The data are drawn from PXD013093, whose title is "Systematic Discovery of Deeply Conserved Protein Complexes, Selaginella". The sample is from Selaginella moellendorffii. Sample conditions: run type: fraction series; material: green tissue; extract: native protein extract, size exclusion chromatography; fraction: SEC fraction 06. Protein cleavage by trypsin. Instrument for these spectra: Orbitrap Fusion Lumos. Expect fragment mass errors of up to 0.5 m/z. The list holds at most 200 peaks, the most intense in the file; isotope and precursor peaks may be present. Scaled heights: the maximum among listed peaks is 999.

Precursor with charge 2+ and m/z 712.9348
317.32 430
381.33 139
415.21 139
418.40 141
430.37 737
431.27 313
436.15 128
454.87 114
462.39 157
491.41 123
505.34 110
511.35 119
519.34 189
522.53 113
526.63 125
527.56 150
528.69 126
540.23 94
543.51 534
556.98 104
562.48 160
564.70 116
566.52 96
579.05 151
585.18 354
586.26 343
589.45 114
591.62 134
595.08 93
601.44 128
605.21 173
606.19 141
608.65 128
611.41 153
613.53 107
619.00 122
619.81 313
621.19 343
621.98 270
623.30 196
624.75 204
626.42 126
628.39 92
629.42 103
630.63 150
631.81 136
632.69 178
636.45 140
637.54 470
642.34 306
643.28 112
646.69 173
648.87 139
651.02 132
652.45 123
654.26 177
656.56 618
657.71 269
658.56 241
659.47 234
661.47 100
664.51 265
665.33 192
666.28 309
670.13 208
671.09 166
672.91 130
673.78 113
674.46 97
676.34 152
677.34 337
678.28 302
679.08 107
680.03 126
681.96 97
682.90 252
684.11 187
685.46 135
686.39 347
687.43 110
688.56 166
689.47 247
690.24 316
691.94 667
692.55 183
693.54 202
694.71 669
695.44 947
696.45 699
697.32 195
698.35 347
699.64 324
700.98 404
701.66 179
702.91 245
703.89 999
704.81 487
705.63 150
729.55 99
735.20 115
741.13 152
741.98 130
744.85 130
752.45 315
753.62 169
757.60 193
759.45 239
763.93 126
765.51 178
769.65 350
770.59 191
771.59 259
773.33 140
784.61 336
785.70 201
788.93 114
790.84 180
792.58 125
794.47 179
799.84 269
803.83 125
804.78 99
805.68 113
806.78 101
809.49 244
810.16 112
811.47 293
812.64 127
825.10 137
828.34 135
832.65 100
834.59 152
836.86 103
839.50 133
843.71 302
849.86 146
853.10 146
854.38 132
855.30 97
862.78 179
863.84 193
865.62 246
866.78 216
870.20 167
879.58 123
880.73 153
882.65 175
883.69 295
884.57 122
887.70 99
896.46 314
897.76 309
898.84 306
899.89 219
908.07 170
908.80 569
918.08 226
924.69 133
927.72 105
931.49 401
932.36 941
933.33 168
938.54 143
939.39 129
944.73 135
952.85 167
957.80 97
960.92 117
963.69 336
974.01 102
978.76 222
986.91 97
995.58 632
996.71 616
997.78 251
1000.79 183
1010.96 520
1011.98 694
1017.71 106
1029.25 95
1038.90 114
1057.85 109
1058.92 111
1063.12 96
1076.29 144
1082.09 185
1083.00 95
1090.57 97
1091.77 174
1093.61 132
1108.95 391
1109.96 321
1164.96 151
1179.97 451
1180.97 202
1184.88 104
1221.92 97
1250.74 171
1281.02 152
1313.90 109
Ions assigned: 703.89: p-H2O²⁺, 430.37: y4, 995.58: b10, 656.56: y6 or b7, 543.51: y5, 1010.96: y9, 1179.97: b12, 317.32: y3, 1108.95: b11, 585.18: y11²⁺, 769.65: y7, 1109.96: b11 isotope, 897.76: y8, 642.34: y12²⁺, 1180.97: b12 isotope, 770.59: y7 isotope, 882.65: b9, 1250.74: b13, 415.21: b5, 511.35: b6-NH3
Candidates, best first:
* AANSALQLLLLAAR (99%)
Molecular formula: C63H113N19O18
Precursor mass error: +2.8 ppm
Explained intensity: 18%
Backbone bonds with an ion: 10 of 13